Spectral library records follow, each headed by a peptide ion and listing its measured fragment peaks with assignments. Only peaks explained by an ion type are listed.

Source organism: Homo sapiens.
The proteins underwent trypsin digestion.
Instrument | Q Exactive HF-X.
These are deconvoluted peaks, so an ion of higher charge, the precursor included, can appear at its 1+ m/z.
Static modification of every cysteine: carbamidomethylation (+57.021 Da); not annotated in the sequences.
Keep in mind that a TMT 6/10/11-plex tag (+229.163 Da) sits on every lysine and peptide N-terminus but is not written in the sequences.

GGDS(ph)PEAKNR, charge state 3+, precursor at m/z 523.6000
112.087 (10) = imm. R-NH3
158.092 (4) = y1-NH3
175.119 (23) = y1
230.170 (30) = cleaved tag
272.136 (4) = y2-NH3
287.192 (3) = b1
289.159 (5) = y2
344.213 (5) = b2
459.241 (38) = b3
463.766 (5) = y6-NH3^2
528.262 (54) = b4-H3PO4
646.420 (4) = y3
700.430 (5) = y4-NH3
717.457 (29) = y4
754.357 (7) = b6-H3PO4
828.489 (6) = y5-H2O
943.552 (100) = y6
1012.573 (21) = y7-H3PO4
1182.652 (6) = b8-H3PO4
1184.622 (3) = y9-H3PO4
1568.785 (8) = parent
Chance of being right: 0.99

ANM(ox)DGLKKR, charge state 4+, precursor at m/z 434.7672
175.119 (13) = y1
230.170 (28) = cleaved tag
273.213 (6) = a1
387.255 (11) = a2
415.250 (11) = b2
498.287 (3) = b3-CH4SO
515.348 (2) = y2-NH3
530.373 (3) = y5^2
613.315 (28) = b4-CH4SO
670.336 (2) = b5-CH4SO
872.609 (11) = y3-NH3
885.629 (4) = int. GLKK
985.694 (2) = y4-NH3
1042.714 (8) = y5-NH3
1059.740 (100) = y5
1157.743 (2) = y6-NH3
1174.768 (4) = y6
1257.804 (2) = y7-CH4SO
1371.849 (8) = y8-CH4SO
1543.922 (8) = b8-H2O
1736.039 (14) = parent
Chance of being right: 0.98